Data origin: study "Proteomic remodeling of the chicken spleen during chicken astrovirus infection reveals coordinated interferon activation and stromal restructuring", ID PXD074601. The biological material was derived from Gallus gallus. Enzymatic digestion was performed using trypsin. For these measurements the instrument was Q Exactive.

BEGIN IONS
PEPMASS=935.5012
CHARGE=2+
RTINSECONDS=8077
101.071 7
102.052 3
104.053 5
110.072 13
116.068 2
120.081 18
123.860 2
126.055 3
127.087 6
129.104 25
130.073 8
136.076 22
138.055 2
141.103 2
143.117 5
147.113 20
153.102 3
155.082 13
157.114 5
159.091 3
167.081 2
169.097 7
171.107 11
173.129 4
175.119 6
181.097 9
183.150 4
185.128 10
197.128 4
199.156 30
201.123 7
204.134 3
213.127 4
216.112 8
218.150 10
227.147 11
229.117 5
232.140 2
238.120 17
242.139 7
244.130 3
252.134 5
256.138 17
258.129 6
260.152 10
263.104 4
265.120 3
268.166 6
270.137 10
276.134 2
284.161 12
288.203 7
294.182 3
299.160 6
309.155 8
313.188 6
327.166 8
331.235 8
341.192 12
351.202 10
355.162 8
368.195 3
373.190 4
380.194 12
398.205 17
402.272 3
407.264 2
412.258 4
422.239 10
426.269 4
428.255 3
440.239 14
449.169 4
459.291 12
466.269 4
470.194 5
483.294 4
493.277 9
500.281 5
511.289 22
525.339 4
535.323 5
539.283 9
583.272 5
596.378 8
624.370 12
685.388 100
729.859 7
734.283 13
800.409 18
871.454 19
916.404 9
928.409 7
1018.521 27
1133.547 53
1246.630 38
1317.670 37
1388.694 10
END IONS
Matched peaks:
685.388  y7
1133.547  y11
1246.630  y12
1317.670  y13
1018.521  y10
129.104  y1-H2O
147.113  y1
871.454  y9
800.409  y8
120.081  F immonium
459.291  y5
624.370  b7
218.150  y2
1388.694  y14
539.283  int. PEGALA
331.235  y3
596.378  a7
327.166  int. GPTA
355.162  int. PEGA
201.123  y2-NH3
268.166  int. LGP
313.188  int. GALA
535.323  b6-H2O
449.169  int. DFAD
402.272  y4
244.130  int. TAA
Best match: LLGPTAAIDFADPEGALAK (confidence 99%)
Calculated mass: 1868.9884 Da | Error: -0.3 ppm | Share of listed intensity explained: 47% | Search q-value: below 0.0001 | Organism: Gallus gallus | Measured neutral mass: 1868.988 Da | Order not fixed by the main ion series: L1-T5, P13-E14